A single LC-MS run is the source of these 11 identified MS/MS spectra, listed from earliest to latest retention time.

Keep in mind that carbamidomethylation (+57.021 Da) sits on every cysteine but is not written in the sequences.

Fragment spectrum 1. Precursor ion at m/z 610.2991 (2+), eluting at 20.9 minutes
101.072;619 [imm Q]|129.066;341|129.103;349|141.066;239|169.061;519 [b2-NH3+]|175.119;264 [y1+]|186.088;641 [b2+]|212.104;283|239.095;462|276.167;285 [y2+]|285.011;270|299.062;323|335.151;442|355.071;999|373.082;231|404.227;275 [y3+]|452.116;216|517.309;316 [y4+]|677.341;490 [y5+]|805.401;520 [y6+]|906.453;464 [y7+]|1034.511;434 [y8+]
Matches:
1. GQQTQCLQTR: confident
Explained intensity: 54% | Bonds covered: 8 of 9 | Organism: Equus caballus

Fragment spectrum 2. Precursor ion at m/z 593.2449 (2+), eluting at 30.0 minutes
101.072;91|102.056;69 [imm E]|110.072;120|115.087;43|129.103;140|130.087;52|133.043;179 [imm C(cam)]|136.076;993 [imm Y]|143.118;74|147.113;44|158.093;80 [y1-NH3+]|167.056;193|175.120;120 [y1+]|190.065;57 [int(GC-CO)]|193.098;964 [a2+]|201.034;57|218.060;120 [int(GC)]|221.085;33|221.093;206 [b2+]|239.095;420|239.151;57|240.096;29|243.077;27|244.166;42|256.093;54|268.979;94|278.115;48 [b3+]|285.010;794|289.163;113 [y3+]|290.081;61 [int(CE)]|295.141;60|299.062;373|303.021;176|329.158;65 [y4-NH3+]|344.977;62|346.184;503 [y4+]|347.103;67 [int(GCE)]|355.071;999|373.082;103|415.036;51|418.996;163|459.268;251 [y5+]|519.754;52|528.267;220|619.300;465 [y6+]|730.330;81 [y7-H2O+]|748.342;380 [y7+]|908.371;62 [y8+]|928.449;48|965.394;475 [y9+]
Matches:
1. GYGCECLGGGR: confident
Explained intensity: 53% | Bonds covered: 8 of 10 | Organism: Equus caballus

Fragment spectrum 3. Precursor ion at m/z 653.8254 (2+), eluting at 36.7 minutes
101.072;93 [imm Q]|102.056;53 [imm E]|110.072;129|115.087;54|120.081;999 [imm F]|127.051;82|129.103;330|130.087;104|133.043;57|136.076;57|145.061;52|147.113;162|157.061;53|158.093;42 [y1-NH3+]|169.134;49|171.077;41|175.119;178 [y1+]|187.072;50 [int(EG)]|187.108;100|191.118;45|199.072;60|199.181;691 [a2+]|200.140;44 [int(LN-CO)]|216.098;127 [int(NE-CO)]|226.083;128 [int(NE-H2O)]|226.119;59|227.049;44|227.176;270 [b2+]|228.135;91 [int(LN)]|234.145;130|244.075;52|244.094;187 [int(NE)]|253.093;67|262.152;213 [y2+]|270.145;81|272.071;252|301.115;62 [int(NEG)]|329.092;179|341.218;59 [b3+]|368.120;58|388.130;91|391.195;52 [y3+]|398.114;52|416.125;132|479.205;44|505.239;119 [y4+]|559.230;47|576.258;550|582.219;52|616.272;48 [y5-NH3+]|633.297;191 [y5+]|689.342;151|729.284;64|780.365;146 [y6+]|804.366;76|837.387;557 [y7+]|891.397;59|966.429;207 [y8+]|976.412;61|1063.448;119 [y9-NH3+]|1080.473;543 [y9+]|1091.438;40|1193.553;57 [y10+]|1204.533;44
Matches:
1. LLNEGFQNESR: confident
Explained intensity: 59% | Bonds covered: 10 of 10 | Organism: Equus caballus

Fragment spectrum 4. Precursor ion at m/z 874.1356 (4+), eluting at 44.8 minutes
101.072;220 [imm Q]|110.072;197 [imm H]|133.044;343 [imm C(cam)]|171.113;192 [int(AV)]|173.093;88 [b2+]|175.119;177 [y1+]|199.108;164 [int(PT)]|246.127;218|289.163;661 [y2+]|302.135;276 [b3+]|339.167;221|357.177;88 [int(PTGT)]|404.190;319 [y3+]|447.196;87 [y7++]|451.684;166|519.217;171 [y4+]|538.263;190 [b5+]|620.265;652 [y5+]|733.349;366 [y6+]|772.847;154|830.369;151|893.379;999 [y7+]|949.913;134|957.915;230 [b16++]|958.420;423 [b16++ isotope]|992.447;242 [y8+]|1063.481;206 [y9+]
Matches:
1. TAEVHVDAHYYEQNEQPTGTCAVCITDDNR: fairly confident
Explained intensity: 86% | Bonds covered: 13 of 29

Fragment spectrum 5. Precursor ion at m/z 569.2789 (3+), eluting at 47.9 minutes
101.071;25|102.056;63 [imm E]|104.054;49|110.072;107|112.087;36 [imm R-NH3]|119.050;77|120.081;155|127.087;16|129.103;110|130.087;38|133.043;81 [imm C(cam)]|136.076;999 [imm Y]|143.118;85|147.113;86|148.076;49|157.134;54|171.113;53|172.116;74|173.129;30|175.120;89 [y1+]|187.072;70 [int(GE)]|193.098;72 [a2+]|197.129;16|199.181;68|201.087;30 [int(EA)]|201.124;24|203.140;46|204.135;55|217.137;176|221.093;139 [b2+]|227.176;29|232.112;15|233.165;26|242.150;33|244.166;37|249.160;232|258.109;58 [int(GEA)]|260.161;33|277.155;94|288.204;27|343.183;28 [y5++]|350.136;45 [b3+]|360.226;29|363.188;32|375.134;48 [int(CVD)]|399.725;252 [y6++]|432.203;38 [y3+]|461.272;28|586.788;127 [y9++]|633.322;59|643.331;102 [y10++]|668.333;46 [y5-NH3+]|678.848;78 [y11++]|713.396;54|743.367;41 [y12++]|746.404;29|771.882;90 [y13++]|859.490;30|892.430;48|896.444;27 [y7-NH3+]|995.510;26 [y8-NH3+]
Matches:
1. YGEALCVDLPRPCR: confident
Explained intensity: 54% | Bonds covered: 9 of 13 | Organism: Equus caballus

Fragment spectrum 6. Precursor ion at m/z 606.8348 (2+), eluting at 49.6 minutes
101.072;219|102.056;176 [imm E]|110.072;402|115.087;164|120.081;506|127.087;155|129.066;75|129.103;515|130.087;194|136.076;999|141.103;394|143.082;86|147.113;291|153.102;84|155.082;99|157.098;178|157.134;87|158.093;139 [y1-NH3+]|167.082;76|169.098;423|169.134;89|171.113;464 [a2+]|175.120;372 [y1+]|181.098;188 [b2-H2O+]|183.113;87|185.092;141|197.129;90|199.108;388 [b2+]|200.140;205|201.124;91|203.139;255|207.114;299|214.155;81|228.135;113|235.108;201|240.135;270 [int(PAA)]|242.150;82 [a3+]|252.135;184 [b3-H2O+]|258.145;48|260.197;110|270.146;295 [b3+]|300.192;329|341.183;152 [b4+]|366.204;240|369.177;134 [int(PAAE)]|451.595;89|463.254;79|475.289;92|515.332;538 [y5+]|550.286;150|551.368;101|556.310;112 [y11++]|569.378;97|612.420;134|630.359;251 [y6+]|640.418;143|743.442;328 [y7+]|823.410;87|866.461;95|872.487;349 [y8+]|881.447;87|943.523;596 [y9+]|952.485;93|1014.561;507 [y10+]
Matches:
1. TPAAELDGLVAR: confident
Explained intensity: 39% | Bonds covered: 8 of 11 | Organism: Equus caballus

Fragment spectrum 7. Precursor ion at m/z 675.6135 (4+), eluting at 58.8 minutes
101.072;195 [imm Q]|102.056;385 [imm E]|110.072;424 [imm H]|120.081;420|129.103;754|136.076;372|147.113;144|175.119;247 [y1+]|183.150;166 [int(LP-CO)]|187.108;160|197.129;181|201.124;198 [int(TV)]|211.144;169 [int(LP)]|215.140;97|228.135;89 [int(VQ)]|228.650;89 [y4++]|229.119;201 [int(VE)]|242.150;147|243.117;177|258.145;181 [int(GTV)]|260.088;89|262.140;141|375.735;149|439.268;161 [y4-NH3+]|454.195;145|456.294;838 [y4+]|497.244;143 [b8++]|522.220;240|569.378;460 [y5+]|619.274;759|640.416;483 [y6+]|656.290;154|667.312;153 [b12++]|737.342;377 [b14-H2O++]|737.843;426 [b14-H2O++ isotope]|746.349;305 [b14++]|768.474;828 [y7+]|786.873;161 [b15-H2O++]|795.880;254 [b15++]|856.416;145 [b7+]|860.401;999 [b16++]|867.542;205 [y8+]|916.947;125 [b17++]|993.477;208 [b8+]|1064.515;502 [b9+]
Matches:
1. AREQEELHAPGDGTVELVQALPLAR: confident
Explained intensity: 69% | Bonds covered: 13 of 24 | Organism: Equus caballus

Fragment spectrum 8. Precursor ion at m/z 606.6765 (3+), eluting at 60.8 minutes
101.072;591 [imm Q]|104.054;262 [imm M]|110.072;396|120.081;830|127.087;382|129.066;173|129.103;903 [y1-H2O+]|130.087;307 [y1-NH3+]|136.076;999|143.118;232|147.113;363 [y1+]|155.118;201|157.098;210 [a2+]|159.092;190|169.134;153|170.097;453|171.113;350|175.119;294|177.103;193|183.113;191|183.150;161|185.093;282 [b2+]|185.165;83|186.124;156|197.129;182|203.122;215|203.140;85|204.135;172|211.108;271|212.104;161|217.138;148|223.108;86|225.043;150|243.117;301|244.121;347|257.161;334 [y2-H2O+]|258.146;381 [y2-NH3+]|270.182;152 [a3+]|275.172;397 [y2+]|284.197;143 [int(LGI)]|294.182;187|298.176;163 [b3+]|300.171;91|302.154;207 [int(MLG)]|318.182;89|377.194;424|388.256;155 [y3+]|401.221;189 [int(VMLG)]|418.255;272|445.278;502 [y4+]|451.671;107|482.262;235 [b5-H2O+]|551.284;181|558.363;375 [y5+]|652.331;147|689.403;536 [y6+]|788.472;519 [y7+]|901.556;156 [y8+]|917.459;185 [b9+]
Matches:
1. SPITTSTTQIVMLGIQK: confident
Explained intensity: 45% | Bonds covered: 10 of 16

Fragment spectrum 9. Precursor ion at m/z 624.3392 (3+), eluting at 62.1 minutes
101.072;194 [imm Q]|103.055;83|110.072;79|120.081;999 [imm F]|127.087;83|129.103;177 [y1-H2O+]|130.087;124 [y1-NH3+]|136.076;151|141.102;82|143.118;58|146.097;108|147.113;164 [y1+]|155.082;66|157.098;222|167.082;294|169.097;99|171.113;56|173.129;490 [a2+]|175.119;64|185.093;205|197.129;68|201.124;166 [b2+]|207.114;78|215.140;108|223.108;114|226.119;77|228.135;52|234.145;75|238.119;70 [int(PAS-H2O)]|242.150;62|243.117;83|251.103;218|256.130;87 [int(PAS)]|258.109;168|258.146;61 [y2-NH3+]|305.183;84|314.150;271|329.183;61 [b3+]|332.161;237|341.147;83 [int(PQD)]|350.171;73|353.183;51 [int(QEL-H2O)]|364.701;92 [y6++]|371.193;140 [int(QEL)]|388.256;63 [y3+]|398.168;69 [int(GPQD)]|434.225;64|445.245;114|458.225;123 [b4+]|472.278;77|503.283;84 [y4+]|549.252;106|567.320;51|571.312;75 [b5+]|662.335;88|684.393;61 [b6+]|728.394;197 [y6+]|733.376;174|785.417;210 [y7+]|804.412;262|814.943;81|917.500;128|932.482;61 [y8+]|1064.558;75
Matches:
1. TVQELLPASFGPQDLQK: confident
Explained intensity: 46% | Bonds covered: 11 of 16

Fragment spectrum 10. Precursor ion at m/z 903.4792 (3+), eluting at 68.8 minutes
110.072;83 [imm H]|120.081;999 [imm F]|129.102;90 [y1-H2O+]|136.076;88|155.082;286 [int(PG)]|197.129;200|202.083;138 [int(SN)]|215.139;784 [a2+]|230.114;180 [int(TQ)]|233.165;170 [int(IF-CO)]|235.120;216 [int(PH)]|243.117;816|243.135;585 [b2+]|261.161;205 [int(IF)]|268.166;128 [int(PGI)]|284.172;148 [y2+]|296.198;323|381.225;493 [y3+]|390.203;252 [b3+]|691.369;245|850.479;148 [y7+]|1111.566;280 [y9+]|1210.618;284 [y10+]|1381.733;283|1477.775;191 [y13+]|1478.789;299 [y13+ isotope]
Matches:
1. EIFISNITQANPGIVTCLENLPHK: fairly confident
Explained intensity: 75% | Bonds covered: 8 of 23 | Organism: Equus caballus

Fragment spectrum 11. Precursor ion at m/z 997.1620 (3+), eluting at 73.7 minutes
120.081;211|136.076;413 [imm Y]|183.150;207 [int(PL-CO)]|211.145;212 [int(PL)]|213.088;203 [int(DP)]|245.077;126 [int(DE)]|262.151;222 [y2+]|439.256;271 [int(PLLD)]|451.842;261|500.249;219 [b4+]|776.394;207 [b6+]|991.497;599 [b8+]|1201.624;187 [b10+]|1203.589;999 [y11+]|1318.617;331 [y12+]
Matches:
1. RLDDYLNTPLLDEIDPDSAEELTVSR: fairly confident
Explained intensity: 90% | Bonds covered: 7 of 25

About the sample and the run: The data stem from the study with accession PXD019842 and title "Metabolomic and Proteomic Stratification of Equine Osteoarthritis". Derived from Equus caballus. Recorded for this sample: material: synovial fluid; extract: ProteoMiner depleted. The protease here was trypsin. Instrument used: Q Exactive.